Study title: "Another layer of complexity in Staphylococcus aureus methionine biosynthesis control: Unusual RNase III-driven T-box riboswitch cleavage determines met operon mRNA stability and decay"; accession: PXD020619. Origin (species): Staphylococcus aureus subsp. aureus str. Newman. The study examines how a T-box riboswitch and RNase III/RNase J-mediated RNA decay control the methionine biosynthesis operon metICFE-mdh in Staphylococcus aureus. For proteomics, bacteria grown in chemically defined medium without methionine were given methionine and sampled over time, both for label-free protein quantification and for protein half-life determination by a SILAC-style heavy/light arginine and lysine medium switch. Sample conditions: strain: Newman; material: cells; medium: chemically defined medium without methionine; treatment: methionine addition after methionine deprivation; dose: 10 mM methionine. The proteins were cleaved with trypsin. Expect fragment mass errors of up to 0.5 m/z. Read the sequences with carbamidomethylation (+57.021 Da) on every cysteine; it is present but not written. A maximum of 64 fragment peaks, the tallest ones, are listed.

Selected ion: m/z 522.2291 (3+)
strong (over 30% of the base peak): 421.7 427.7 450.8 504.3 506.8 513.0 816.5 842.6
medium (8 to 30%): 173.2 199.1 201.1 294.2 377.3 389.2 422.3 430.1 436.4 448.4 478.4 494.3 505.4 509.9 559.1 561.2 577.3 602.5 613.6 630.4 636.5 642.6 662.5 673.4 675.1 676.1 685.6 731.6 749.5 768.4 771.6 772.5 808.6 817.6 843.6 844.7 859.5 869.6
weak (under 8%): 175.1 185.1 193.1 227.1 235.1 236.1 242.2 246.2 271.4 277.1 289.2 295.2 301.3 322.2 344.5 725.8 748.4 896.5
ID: MQDLNAADEEAAMR (prob. 90%)
Elemental formula: C61H101N19O25S2
Monoisotopic mass: 1563.6657 Da
Precursor error: -0.2 ppm
Explained intensity: 12%
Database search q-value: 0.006
Protein: Large ribosomal subunit protein uL11 (rplK, P0A0F1)
Residues: 113-126
Organism: Staphylococcus aureus
Residues whose order the peaks leave open: M1-A6, A7-D8
Annotation:
175.1 y1
242.2 b2-H2O
377.3 y3
430.1 b8(2+) or y4-H2O
448.4 y4
559.1 b10(2+) or y5-H2O
577.3 y5
630.4 b12(2+)
673.4 b6
859.5 b8